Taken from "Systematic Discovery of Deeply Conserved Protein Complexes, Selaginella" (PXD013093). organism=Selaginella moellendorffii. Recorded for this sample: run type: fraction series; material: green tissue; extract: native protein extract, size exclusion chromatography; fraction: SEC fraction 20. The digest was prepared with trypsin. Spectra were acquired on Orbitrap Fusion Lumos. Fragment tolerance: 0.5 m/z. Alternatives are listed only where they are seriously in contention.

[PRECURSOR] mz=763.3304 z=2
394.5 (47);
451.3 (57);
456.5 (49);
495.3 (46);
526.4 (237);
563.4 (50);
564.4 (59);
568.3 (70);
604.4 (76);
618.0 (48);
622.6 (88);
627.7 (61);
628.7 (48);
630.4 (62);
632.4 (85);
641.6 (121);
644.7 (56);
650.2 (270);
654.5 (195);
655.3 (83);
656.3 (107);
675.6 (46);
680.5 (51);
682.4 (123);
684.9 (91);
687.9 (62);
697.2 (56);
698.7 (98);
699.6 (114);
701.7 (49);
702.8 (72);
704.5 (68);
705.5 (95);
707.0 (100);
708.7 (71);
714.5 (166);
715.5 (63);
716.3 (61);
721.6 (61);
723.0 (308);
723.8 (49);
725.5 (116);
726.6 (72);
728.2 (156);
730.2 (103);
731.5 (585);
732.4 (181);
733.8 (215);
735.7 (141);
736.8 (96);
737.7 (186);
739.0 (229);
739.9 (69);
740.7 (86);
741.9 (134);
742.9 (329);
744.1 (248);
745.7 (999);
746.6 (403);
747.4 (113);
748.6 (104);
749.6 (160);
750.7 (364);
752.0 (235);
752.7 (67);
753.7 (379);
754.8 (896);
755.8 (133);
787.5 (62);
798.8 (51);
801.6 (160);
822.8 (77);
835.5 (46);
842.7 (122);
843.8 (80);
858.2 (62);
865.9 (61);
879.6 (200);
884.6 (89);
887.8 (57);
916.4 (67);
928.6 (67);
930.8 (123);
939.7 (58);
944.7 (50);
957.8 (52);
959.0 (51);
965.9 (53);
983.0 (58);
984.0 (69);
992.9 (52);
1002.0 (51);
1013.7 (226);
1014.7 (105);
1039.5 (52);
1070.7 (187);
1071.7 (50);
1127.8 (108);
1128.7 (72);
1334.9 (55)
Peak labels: 754.8 -> prec-18(2+) | 650.2 -> y12(2+) | 526.4 -> y4 | 1013.7 -> y8 | 654.5 -> y5 | 1070.7 -> y9 | 801.6 -> y6 | 725.5 -> b8 | 1127.8 -> y10 | 1014.7 -> y8 M+1 | 707.0 -> y13(2+) | 655.3 -> y5 M+1 | 1128.7 -> y10 M+1 | 726.6 -> b8 M+1 | 564.4 -> y10(2+) | 451.3 -> y3-18 | 1071.7 -> y9 M+1 | 456.5 -> b5
First choice: INGNGGPDFQGM(ox)M(ox)R
Estimated confidence: 99%
Molecular formula: C61H96N20O22S2; Theoretical neutral mass: 1524.6449 Da; Mass error: +0.9 ppm; Backbone bonds with an ion: 8 of 13; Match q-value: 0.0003